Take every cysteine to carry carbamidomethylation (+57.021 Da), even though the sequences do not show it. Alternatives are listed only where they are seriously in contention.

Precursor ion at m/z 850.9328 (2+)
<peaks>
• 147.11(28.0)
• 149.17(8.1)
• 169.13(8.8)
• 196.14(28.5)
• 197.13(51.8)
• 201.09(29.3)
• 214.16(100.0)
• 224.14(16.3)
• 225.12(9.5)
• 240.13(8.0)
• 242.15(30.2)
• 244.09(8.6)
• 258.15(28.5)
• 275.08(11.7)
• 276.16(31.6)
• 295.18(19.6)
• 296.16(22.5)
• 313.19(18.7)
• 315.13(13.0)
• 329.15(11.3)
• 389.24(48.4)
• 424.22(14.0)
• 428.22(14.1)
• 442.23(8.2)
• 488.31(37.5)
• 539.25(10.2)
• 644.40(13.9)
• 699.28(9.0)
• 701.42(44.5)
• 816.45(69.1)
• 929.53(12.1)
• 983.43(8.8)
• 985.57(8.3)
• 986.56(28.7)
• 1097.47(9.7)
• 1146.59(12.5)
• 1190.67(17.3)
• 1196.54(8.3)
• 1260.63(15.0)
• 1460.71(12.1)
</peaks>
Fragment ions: 147.11 is y1 | 276.16 is y2 | 389.24 is y3 | 488.31 is y4 | 644.40 is y6 | 701.42 is y7 | 985.57 is y10 | 242.15 is b2 | 313.19 is b3 | 442.23 is b4 | 258.15 is y2-H2O | 224.14 is b2-H2O | 225.12 is b2-NH3 | 295.18 is b3-H2O | 296.16 is b3-NH3 | 424.22 is b4-H2O | 539.25 is b5-NH3 | 699.28 is b6-NH3 | 983.43 is b9-NH3 | 1097.47 is b11-NH3 | 1196.54 is b12-NH3 | 214.16 is a2 | 201.09 is internal-AE | 244.09 is internal-EN | 275.08 is internal-NC | 315.13 is internal-AEN | 428.22 is internal-IAEN
Matches:
- QIAENCGLNGGVVLEK - secure, 99%
Calculated monoisotopic mass: 1699.8563 Da | Bond coverage: 10 of 15 | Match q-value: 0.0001 | From protein: Chaperonin GroEL (groEL, Q8R5X7) | Protein's organism: Fusobacterium nucleatum

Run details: The specimen is from Fusobacterium nucleatum subsp. nucleatum ATCC 23726. Sample conditions: strain: ATCC 23726; material: cells; genome: NZ_CP028109.1. Digestion: trypsin. MS/MS on Orbitrap Fusion, fragmentation by HCD.